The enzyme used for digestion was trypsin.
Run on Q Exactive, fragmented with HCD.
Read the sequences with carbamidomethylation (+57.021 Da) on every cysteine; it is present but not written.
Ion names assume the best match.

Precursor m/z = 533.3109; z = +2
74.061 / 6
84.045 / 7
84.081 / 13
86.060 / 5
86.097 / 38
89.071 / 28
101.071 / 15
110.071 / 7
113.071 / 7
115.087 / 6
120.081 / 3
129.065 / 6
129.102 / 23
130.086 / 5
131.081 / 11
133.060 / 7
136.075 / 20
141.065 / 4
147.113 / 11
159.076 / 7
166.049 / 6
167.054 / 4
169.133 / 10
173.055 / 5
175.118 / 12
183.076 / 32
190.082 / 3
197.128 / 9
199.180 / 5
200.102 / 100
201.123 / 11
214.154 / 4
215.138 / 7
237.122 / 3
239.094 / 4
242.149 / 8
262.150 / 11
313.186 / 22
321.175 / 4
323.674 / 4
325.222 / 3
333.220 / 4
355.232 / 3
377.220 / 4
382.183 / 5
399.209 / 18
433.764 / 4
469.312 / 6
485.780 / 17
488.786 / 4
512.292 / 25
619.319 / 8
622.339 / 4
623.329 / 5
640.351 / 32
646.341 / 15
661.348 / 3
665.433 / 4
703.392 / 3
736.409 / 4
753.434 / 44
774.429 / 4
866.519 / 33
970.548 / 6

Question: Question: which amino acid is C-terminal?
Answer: R, arginine.

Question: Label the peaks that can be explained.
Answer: y1 +R 175.12; y2 +S 262.15; y3 +H 399.21; y4 +I 512.29; y5 +Q 640.35; y6 +L 753.43; y6++ 377.22; y7 +I 866.52; y7++ 433.76; b2 +AQ 200.10; b3 +I 313.19; y3-NH3 382.18; y5-H2O 622.34; y5-NH3 623.33; y6-NH3 736.41; y8-H2O++ 488.79; b2-NH3 183.08; QI-CO internal 214.15; QI internal 242.15; QIL internal 355.23; Q-NH3 immonium 84.05; L/I immonium 86.10; Q immonium 101.07; H immonium 110.07

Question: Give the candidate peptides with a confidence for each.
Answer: AQILQIHSR
Conf.: 99%
Runners-up: none

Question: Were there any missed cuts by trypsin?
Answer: No, none.

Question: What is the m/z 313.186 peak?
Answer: The peak at m/z 313.186 is the ion b3, which here means the first 3 residues (AQI), charge 1+.